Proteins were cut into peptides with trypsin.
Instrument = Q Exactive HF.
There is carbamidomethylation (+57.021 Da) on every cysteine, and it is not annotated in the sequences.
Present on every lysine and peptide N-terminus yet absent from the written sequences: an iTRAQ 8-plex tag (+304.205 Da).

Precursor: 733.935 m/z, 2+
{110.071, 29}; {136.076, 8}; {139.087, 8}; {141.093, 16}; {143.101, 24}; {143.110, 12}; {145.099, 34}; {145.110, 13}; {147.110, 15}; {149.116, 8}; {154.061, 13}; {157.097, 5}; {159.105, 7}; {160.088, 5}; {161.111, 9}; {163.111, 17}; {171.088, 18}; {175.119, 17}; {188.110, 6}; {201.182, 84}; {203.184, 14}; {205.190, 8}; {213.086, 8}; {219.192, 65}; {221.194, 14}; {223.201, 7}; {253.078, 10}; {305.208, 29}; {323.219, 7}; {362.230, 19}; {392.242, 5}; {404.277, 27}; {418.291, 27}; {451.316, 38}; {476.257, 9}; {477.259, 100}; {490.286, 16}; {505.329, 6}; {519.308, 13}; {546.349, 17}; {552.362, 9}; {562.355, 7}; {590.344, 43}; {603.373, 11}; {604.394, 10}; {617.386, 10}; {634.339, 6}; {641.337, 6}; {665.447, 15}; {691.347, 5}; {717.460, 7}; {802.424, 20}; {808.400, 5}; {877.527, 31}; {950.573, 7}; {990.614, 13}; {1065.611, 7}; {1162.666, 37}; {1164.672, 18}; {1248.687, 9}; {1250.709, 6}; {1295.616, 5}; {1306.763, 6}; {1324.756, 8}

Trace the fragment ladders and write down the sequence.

The precursor has m/z 733.935 and charge 2+, which gives a neutral mass of 1465.855 Da.

y-ion series, C-terminus onward, starting at 19.018 (water plus a proton):
y1 451.316: +432.298 = K(+304.21)
y2 552.362: +101.046 = T
y3 665.447: +113.085 = L/I
y5 877.527: +212.080 = a gap that may be D + P (this step gives no order)
y6 990.614: +113.087 = L/I
From the last y ion up to MH+: 476.25 = a gap that may be D + G, after taking off the terminal +304.21 (this step gives no order)

b series read N-terminus first; origin at a proton (1.007):
b1 362.230: +361.223 = G with the terminal +304.21
b2 477.259: +115.029 = D
b3 590.344: +113.085 = L/I
b5 802.424: +212.080 = a gap that may be D + P (this step gives no order)
Difference between MH+ less water and the last b ion: 646.43 = a gap that this step does not resolve

These singly charged ions give only part of the sequence: GDL{212.080}LTK. Read L as L or I.

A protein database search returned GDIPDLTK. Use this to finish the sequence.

Gap 212.080 -> PD (212.080)
Peptide mass: 1465.860 Da (calculated).

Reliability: 99%
Peak labels: 477.26 = b2, 590.34 = b3, 451.32 = y1, 877.53 = y5, 802.42 = b5, 362.23 = b1, 665.45 = y3, 990.61 = y6, 552.36 = y2, 562.36 = a3